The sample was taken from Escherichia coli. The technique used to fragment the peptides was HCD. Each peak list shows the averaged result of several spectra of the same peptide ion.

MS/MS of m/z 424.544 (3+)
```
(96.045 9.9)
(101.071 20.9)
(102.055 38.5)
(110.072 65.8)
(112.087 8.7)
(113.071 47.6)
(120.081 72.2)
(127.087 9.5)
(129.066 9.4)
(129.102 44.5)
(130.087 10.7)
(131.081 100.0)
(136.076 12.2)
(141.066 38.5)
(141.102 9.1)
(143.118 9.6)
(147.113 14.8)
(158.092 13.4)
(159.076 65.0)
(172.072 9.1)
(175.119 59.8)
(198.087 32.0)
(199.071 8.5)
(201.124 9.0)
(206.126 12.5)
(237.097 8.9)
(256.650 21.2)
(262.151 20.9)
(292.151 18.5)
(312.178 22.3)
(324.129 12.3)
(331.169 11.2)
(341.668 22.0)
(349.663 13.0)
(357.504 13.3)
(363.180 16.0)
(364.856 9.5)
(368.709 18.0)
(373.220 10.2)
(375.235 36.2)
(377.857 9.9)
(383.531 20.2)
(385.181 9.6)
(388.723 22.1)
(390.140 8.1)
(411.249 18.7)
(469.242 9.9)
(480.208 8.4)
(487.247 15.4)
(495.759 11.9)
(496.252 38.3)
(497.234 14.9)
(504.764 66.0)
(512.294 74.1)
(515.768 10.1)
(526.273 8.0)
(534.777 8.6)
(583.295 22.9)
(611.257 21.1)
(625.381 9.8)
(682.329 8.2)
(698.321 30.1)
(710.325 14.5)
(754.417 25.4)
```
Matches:
1. GTGNM[Carbamidomethyl]ELHLSR	medium
2. [Carbamidomethyl]-GTGNMELHLSR	very low
Same sequence; the site is what is uncertain.
Source protein: Transcription termination factor Rho (rho, P0AG30); Taxon: Escherichia coli
Assigned peaks, assuming the first: E immonium (102.055), H immonium (110.072), R-NH3 immonium (112.087), a2 (131.081), b2-H2O (141.066), y1-NH3 (158.092), b2 (159.076), internal-GN (172.072), y1 (175.119), b3-H2O (198.087), internal-LS (201.124), y4²⁺ (256.650), y2 (262.151), y6-H2O²⁺ (368.709), y3 (375.235), y4 (512.294), y5 (625.381), y6 (754.417)